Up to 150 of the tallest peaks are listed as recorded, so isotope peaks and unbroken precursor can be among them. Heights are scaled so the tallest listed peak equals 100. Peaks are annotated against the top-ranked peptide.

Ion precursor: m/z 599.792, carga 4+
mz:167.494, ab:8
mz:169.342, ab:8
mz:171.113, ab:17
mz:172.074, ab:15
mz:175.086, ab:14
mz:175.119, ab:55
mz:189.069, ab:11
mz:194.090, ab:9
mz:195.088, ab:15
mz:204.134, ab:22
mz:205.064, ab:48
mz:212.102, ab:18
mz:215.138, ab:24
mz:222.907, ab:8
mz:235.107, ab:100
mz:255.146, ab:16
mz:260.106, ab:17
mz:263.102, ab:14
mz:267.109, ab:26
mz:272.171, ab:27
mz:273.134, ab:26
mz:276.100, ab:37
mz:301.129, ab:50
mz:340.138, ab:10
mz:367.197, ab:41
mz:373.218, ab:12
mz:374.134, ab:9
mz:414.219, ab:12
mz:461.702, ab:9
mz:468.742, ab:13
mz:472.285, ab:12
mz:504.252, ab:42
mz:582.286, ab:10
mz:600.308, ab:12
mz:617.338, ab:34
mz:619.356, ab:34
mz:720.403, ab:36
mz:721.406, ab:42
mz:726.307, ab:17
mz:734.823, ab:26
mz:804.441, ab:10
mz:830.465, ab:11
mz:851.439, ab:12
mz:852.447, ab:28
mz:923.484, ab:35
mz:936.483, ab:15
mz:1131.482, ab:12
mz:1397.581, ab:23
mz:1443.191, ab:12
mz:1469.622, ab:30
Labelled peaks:
204.134,y2 +GK
367.197,y3 +Y
504.252,y4 +H
617.338,y5 +L
263.102,b2 +DF
1131.482,b11
1397.581,b13 +HE
734.823,b14²⁺ +A
726.307,b14-NH3²⁺
235.107,a2
Candidate peptides:
1) DFTGHGIGNTMHEAPTILHYGK (prob. 90%)
Elemental formula: C106H158N30O32S; Calculated mass: 2395.1379 Da; Share of listed intensity explained: 29%; Bond coverage: 8 of 21; Protein match: Methionine aminopeptidase (map, A0A0B6AT76); Taxon: Priestia megaterium; Measured neutral mass: 2395.139 Da; Order taken from the database: D1-F2, T3-M11, H12-E13, P15-I17, G21-K22
Another precursor seems to contribute: M[Oxidation]GAAMTFVTPR, 2+, precursor 599.29. Ions: y1 175.119, b2 205.064, y2 272.171, b3 276.100, y3 373.218, y4 472.285, y5 619.356, y6 720.403, y7 851.439

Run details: Source species: Priestia megaterium NBRC 15308 = ATCC 14581. Proteomic analysis of Priestia megaterium cells on a Q Exactive mass spectrometer. The sample: strain: NBRC 15308 (ATCC 14581). Enzymatic digestion was performed using trypsin. Data acquired on Q Exactive.